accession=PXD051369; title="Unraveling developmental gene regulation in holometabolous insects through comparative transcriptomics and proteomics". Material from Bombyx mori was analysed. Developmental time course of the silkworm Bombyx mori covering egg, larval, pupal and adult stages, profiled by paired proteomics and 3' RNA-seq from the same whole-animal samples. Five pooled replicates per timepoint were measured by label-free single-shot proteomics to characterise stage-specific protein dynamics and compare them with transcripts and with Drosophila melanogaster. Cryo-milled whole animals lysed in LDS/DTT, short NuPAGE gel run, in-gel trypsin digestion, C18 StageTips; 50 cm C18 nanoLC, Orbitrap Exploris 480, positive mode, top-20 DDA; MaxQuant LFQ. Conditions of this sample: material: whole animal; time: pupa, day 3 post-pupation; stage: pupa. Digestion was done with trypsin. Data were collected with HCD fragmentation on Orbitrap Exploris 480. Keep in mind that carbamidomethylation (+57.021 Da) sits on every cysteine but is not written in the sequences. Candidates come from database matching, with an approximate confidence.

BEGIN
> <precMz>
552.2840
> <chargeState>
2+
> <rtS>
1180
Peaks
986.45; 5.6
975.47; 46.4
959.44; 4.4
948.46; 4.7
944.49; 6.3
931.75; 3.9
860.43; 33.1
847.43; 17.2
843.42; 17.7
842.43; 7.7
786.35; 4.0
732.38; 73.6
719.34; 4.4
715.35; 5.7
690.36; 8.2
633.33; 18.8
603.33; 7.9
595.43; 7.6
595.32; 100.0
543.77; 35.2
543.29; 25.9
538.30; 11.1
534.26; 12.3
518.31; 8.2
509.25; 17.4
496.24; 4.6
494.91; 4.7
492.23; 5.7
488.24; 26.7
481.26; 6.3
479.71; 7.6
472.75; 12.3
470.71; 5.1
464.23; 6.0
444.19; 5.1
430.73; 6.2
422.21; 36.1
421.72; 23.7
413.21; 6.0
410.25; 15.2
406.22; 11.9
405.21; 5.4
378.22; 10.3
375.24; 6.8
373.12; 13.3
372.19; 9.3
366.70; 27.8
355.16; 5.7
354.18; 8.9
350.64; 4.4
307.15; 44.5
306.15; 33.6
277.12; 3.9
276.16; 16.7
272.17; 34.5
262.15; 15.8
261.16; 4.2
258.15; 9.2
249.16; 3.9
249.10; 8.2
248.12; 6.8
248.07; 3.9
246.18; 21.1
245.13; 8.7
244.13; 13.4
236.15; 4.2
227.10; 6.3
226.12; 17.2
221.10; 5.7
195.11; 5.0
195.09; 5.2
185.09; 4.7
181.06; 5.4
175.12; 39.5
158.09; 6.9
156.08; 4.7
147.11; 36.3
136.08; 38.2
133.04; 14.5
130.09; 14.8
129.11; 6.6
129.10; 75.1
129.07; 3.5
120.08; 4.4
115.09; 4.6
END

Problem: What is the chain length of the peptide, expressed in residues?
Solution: It has 9 residues.

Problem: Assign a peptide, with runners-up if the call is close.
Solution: KDQHGYISR, probability 0.99

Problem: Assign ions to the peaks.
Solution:
m/z 129.11: R immonium
m/z 136.08: Y immonium
m/z 158.09: y1-NH3
m/z 175.12: y1
m/z 195.09: internal HG
m/z 226.12: b2-H2O
m/z 227.10: b2-NH3
m/z 244.13: b2
m/z 245.13: y2-NH3
m/z 262.15: y2
m/z 354.18: b3-H2O
m/z 355.16: b3-NH3
m/z 366.70: y6^2
m/z 372.19: b3
m/z 375.24: y3
m/z 413.21: b7-NH3^2
m/z 421.72: b7^2
m/z 422.21: y7-NH3^2
m/z 430.73: y7^2
m/z 481.26: a4
m/z 488.24: y8^2
m/z 492.23: b4-NH3
m/z 509.25: b4
m/z 538.30: y4
m/z 543.29: precursor-H2O^2
m/z 543.77: precursor-NH3^2
m/z 595.32: y5
m/z 715.35: y6-NH3
m/z 732.38: y6
m/z 842.43: b7
m/z 843.42: y7-NH3
m/z 860.43: y7
m/z 975.47: y8

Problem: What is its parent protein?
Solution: Heat shock protein hsp 19.9 (Hsp19.9, Q5R1P7), residues 103 to 111.

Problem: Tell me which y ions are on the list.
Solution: y1, y2, y3, y4, y5, y6, y7 and y8.